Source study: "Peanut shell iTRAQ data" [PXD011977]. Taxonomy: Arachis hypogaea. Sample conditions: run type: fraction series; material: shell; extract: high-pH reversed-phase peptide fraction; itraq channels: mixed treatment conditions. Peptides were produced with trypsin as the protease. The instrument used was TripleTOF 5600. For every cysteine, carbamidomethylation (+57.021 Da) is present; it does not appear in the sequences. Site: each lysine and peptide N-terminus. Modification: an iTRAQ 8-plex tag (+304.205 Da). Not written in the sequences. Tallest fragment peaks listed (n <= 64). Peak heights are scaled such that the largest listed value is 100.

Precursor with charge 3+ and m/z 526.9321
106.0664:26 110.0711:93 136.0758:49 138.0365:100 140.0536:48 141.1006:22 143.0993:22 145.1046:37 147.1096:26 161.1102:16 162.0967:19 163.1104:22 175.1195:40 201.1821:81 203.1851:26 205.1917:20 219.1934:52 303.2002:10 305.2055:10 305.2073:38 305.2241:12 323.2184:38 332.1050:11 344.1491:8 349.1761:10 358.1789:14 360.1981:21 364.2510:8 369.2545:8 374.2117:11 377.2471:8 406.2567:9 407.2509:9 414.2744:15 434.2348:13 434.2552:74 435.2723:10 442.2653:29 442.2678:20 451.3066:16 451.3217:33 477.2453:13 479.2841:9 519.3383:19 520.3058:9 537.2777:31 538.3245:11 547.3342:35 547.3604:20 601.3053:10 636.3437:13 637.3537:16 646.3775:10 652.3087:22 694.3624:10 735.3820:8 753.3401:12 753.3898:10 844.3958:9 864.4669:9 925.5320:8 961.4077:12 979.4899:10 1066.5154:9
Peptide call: HASDEVYLGQR
How sure: secure, 99%
Lower-ranked matches: none close
PTMs: only the fixed ones
Theoretical neutral mass: 1577.8105 Da
Intensity explained: 21%
Bonds covered: 8 of 10
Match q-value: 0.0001
Matched peaks:
110.0711,H immonium
136.0758,Y immonium
175.1195,y1
349.1761,b4-H2O(2+)
360.1981,y3
414.2744,a1
442.2678,b1
601.3053,b8-H2O(2+)
636.3437,y5
844.3958,b5
864.4669,y7
979.4899,y8
1066.5154,y9